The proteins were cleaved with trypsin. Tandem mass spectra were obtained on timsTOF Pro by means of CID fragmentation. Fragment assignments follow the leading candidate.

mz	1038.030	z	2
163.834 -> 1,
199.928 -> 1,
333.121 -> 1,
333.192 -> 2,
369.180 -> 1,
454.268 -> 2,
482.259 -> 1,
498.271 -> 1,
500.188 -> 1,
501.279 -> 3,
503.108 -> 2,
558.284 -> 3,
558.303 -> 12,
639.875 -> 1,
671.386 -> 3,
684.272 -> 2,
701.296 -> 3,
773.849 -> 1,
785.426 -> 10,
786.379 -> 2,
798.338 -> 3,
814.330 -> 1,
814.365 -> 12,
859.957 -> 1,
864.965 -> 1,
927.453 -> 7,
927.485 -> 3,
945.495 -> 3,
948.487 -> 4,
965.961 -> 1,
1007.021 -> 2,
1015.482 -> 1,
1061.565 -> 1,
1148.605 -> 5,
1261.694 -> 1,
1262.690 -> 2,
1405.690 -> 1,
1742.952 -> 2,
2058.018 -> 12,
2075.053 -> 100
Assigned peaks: {"333.19": "y3 +ASR", "501.28": "y5 +PA", "558.30": "y6 +G", "671.39": "y7 +I", "785.43": "y8 +N", "948.49": "y9 +Y", "1061.57": "y10 +L", "1148.61": "y11 +S", "1261.69": "y12 +I", "1742.95": "y16", "945.50": "y17 2+ +M[Oxidation]", "333.12": "b3 +ANM[Oxidation]", "701.30": "b6 +PDK[Formyl]", "814.37": "b7 +I", "927.45": "b8 +I", "684.27": "b6-NH3", "786.38": "a7", "2075.05": "precursor", "369.18": "internal-PDK[Formyl]", "482.26": "internal-PDK[Formyl]I", "1262.69": "y12 M+1"}
Peptide call: ANM[Oxidation]PDK[Formyl]IISLYNIGPAASR, highly likely
Chemical formula: C90H147N25O29S
Observed mass: 2074.045 Da
Order not shown by the fragments: A1-N2, P4-K6, P15-A16, A17-R19